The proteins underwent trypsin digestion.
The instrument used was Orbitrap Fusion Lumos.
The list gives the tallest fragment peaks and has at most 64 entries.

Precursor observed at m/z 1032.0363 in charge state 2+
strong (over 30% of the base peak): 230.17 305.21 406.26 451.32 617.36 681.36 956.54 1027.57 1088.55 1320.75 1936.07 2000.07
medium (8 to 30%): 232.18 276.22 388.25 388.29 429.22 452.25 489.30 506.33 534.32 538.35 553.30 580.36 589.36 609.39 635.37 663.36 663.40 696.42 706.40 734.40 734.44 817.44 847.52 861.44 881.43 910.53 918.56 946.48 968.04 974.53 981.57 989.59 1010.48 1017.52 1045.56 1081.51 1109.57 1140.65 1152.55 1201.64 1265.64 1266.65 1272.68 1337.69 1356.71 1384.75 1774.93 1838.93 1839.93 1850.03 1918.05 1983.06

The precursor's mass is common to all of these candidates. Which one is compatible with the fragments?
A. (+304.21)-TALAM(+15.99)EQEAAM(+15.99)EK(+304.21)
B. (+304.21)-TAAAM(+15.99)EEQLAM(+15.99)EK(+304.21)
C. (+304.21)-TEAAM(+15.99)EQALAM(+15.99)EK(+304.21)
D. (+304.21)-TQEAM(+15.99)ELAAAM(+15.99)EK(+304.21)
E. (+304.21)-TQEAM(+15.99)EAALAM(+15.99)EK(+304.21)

E

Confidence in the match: 99%
Annotation: [(305.21, "intact tag"), (406.26, "b1"), (451.32, "y1"), (506.33, "a2"), (534.32, "b2"), (580.36, "y2"), (635.37, "a3"), (663.36, "b3"), (663.40, "y3-CH4SO"), (706.40, "a4"), (734.40, "b4"), (734.44, "y4-CH4SO"), (817.44, "b5-CH4SO"), (847.52, "y5-CH4SO"), (881.43, "b5"), (918.56, "y6-CH4SO"), (946.48, "b6-CH4SO"), (989.59, "y7-CH4SO"), (1010.48, "b6"), (1017.52, "b7-CH4SO"), (1081.51, "b7"), (1088.55, "b8-CH4SO"), (1152.55, "b8"), (1201.64, "b9-CH4SO"), (1265.64, "b9")]